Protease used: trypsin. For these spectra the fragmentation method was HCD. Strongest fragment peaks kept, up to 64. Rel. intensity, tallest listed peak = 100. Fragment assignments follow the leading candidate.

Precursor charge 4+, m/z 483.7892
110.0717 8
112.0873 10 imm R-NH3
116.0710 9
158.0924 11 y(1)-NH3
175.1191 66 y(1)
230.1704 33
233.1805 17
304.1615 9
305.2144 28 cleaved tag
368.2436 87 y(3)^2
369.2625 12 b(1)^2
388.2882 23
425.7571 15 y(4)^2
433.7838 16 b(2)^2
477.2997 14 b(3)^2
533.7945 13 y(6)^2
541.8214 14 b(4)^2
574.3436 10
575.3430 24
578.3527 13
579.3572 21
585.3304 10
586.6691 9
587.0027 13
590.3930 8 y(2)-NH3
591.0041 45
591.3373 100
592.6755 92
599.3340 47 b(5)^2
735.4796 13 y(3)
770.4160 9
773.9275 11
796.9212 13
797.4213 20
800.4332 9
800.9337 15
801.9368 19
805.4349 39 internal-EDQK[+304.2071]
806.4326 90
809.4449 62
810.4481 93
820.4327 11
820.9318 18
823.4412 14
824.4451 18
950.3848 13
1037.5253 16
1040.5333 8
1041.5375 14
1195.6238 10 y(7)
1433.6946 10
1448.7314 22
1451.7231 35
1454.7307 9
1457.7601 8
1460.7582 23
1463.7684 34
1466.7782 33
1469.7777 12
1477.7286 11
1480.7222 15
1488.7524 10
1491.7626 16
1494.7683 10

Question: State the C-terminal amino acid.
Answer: R = arginine.

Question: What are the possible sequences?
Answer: [+304.2071]-K[+304.2071]ESEDQK[+304.2071]R (0.99)

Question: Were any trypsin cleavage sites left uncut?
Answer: 2, namely after K1 and K7.

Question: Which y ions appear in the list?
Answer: y1, y3, y4, y6 and y7.

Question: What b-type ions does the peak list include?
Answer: b1, b2, b3, b4 and b5.

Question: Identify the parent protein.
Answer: MICOS complex subunit MIC19 (CHCHD3, Q9NX63, Homo sapiens), residues 77 to 84.